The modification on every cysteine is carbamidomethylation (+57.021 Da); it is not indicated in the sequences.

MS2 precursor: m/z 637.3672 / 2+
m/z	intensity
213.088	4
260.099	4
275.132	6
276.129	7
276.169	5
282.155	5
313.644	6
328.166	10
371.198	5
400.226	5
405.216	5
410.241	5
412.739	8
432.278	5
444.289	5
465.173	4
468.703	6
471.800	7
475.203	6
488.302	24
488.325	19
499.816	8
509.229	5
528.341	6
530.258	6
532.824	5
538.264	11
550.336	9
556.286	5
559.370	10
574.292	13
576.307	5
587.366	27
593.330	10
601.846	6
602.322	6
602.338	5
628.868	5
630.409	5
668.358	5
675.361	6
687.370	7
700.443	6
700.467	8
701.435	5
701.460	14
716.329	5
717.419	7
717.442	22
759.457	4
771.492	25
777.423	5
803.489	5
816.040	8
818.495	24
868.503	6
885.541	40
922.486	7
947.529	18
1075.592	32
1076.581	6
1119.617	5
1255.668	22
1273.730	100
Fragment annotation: 1273.730 [precursor]; 885.541 [y8]; 587.366 [y5]; 771.492 [y7]; 488.302 [y4]; 574.292 [b6]; 550.336 [y10 2+]; 499.816 [y9 2+]; 687.370 [b7]; 700.443 [y6]; 868.503 [y8-NH3]; 628.868 [precursor-NH3 2+]; 556.286 [b6-H2O]; 371.198 [b4-H2O]; 400.226 [TINA internal]
What it could be:
* SSTINALVGQKR (prob. 0.99)
Formula: C53H96N18O18 | Precursor error: +3.8 ppm | Share of listed intensity explained: 42% | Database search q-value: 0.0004 | Measured neutral mass: 1272.720 Da | Stretches of unproven order: G9-R12

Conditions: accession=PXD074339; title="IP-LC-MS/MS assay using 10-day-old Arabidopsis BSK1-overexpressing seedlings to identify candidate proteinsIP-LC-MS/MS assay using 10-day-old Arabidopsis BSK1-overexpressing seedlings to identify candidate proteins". In terms of species, the sample is from Arabidopsis thaliana. The study seeks proteins that interact with the kinase BSK1 in Arabidopsis. Conditions of this sample: material: seedlings; time: 10 days; extract: anti-GFP immunoprecipitation. The digest was prepared with trypsin. Recorded with CID fragmentation (instrument: timsTOF Pro).